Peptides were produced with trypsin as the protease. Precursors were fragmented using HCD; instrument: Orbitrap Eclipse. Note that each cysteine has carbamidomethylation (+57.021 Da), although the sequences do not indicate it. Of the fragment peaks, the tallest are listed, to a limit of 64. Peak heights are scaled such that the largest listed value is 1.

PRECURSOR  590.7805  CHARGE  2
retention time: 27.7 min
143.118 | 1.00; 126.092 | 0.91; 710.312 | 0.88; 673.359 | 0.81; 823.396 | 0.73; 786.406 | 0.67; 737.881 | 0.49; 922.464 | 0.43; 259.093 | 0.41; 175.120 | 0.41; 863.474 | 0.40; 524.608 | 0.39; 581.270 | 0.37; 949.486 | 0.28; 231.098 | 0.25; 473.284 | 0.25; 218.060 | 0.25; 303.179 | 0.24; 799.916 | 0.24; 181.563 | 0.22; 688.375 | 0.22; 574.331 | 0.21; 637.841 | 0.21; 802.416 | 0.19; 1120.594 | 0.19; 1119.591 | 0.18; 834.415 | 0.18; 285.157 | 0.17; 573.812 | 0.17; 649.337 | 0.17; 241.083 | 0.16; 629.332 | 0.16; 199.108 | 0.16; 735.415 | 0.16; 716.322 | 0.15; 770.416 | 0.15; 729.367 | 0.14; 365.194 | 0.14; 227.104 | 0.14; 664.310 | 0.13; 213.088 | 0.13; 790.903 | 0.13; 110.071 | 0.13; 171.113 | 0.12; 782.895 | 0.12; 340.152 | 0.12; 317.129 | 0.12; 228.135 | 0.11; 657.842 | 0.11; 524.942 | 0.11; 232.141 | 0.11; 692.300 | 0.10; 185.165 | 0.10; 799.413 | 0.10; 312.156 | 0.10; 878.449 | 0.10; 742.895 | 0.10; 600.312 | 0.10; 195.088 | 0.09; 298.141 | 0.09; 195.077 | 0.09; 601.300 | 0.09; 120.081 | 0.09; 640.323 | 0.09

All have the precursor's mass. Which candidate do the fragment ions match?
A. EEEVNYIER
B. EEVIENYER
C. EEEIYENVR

Select B (EEVIENYER).

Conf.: very strong, 99%
Annotation: y5 at 710.312, y6 at 823.396, y7 at 922.464, b2 at 259.093, y1 at 175.120, y4 at 581.270, a2 at 231.098, b2-H2O at 241.083, b3-H2O at 340.152, y5-H2O at 692.300